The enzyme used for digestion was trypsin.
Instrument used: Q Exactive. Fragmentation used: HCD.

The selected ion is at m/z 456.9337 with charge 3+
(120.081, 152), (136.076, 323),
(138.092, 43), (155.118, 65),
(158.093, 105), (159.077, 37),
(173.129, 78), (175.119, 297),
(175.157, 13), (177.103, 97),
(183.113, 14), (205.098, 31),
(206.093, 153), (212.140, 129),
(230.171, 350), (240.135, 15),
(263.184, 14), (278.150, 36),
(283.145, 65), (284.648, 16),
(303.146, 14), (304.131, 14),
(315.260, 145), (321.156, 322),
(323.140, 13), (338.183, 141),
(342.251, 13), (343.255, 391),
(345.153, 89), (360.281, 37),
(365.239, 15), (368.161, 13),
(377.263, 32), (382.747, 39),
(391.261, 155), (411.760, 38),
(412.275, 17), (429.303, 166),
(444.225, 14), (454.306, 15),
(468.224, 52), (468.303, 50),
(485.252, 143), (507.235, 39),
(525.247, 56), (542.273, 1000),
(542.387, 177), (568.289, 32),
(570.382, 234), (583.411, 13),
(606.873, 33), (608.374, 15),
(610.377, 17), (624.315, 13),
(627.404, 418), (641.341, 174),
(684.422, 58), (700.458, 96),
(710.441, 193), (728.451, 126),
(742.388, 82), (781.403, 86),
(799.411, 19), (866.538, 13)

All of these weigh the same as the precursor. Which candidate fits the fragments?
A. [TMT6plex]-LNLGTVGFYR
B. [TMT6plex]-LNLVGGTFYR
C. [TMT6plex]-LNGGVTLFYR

Option A, [TMT6plex]-LNLGTVGFYR. b and y ion matches: 11 for A, 6 for B and 4 for C.

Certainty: very high
Fragment annotation:
120.081	imm F
136.076	imm Y
158.093	y1-NH3
159.077	internal GT
175.119	y1
177.103	internal GF-CO
205.098	internal GF
230.171	intact tag
315.260	a1
321.156	y2-NH3
338.183	y2
343.255	b1
368.161	internal GFY
429.303	a2
468.224	y3-NH3
485.252	y3
525.247	y4-NH3
542.273	y4
542.387	a3
570.382	b3
610.377	b4-NH3
624.315	y5-NH3
627.404	b4
641.341	y5
700.458	a5
710.441	b5-H2O
728.451	b5
742.388	y6
781.403	y7-H2O
799.411	y7
866.538	b7-H2O